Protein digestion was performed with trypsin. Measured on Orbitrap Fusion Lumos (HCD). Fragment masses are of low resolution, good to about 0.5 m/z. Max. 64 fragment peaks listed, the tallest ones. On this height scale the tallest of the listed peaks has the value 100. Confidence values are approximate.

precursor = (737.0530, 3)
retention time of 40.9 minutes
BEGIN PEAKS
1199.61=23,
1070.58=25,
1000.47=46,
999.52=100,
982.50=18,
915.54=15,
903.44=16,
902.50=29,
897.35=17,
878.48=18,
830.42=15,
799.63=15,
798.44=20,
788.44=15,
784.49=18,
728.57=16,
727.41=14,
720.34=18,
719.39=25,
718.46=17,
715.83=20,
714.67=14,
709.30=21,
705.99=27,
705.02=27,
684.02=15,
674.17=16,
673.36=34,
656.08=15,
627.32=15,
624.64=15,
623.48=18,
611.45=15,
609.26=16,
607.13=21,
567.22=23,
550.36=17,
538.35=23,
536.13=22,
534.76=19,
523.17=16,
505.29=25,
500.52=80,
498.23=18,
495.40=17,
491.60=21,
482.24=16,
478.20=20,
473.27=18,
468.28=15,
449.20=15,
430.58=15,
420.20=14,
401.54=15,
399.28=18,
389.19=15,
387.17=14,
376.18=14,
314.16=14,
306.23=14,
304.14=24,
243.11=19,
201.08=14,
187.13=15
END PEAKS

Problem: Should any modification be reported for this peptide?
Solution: Nope.

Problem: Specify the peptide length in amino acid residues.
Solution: A total of 21 residues.

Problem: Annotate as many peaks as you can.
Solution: y4 473.27, y6 +EA 673.36, y7 +D 788.44, y8 +N 902.50, y9 +P 999.52, y9²⁺ 500.52, y10 +A 1070.58, y10²⁺ 536.13, y11 +E 1199.61, b8 798.44, a2 187.13, b19²⁺ or y9-NH3 982.50, y6 M+1 674.17, y8 M+1 903.44, y9 M+1 1000.47

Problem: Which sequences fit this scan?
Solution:
- ITANLVADVLEAPNDEANLAR (near certain, 99%)